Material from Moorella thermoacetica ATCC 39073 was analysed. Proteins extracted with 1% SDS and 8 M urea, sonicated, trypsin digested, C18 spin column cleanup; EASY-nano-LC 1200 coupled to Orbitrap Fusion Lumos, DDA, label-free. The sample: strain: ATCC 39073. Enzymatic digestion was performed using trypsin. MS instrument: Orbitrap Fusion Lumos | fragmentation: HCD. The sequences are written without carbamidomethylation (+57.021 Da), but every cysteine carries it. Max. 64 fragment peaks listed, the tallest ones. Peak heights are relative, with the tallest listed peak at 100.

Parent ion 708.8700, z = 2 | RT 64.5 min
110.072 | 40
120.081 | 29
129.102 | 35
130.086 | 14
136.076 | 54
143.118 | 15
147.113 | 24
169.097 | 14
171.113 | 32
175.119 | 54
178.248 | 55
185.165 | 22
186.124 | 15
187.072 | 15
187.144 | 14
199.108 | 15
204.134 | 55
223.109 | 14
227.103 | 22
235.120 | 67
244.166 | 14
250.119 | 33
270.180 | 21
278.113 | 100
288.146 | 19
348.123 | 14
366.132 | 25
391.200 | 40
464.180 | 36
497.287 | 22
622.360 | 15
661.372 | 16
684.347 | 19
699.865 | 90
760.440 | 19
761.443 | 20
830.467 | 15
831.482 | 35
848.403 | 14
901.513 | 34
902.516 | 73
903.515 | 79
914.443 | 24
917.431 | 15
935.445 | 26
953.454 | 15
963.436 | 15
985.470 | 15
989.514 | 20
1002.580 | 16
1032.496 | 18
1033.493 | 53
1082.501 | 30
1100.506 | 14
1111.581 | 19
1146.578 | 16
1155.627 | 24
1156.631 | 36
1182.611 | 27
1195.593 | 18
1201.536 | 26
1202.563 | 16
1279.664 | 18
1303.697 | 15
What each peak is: y1 +K at 147.113, y2 +G at 204.134, y6 at 622.360, y10 at 1111.581, y11 +A at 1182.611, y12 +P at 1279.664, b2 +HP at 235.120, b9 at 953.454, b10 +F at 1100.506, y1-H2O at 129.102, y1-NH3 at 130.086, y2-H2O at 186.124, b3-H2O at 288.146, b8-H2O at 848.403, b9-H2O at 935.445, b10-H2O at 1082.501, b11-H2O at 1195.593, precursor-H2O^2+ at 699.865, immonium H at 110.072, immonium F at 120.081
Peptide: HPANEFVASFIGK
ID confidence: 0.99
Modifications: none
Monoisotopic mass: 1415.7197 Da
Cleavages seen: 8 of 12
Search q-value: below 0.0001
Protein's organism: Moorella thermoacetica
Neutral mass: 1415.725 Da